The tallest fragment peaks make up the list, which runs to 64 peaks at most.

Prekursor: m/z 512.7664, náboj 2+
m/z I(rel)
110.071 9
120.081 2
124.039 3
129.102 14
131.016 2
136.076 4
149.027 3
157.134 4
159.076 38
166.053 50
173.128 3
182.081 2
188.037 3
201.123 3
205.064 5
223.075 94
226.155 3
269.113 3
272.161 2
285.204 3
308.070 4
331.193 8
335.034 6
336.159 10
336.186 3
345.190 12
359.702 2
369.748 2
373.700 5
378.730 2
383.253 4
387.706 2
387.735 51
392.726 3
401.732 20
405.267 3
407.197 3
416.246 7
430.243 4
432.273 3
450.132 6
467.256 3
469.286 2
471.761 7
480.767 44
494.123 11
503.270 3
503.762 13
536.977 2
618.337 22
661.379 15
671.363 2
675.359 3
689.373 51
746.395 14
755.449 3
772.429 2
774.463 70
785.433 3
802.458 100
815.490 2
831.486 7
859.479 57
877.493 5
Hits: {"RKFGEAIGM[Oxidation]": 0.99}
Formula: C44H73N13O13S | Monoisotopic mass: 1023.5172 Da | Precursor error: +1.1 ppm | Backbone bonds with an ion: 6 of 8 | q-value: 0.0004 | Species: Homo sapiens | Observed mass: 1023.518 Da | Order not fixed by the main ion series: R1-K2, G4-E5
Peaks accounted for: [(802.458, "b(7)+"), (223.075, "y(2)+"), (774.463, "a(7)+"), (859.479, "b(8)+"), (689.373, "b(6)+"), (166.053, "y(1)+"), (480.767, "precursor-CH4SO++"), (159.076, "y(2)-CH4SO+"), (618.337, "b(5)+"), (401.732, "b(7)++"), (661.379, "a(6)+"), (503.762, "precursor-H2O++"), (345.190, "b(6)++"), (336.159, "y(3)+"), (831.486, "a(8)+"), (205.064, "y(2)-H2O+"), (430.243, "b(8)++"), (336.186, "b(6)-H2O++"), (432.273, "b(3)+"), (285.204, "b(2)+"), (785.433, "b(7)-NH3+"), (407.197, "y(4)+"), (392.726, "b(7)-H2O++"), (120.081, "Imm-F"), (671.363, "b(6)-H2O+"), (272.161, "y(3)-CH4SO+")]

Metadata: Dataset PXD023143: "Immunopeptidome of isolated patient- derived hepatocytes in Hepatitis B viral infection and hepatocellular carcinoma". Sample origin: Homo sapiens. Experimental condition: extract: HLA-I bound peptides (immunoprecipitation). The samples were not digested with a protease. Spectra were acquired by HCD fragmentation; the instrument was Orbitrap Fusion Lumos.